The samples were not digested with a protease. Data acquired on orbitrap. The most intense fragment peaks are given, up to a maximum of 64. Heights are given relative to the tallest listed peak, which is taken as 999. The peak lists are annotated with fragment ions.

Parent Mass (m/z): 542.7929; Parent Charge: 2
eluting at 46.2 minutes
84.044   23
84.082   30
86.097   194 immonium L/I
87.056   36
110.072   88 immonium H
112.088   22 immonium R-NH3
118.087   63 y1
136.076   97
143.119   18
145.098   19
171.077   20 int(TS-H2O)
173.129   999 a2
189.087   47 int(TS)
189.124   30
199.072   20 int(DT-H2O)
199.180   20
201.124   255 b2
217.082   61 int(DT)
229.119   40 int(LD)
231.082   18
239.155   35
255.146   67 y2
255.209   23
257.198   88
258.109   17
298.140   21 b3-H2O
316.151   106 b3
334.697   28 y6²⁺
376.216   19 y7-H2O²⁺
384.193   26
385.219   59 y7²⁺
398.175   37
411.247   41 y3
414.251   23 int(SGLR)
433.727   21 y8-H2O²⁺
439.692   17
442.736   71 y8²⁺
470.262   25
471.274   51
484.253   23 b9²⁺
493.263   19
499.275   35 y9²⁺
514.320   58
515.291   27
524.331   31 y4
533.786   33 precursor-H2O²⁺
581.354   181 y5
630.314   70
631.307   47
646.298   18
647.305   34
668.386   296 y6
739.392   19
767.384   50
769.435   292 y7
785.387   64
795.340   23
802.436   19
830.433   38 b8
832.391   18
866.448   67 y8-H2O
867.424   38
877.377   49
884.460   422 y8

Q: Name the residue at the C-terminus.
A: Valine (V).

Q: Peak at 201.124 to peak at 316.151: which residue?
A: A difference of 115.027 is observed; it matches aspartate (D), residue mass 115.027.

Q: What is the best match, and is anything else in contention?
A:
* SLDTSGLRHV, probability 0.99

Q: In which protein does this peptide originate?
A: Major centromere autoantigen B (CENPB, P07199), residues 303 to 312.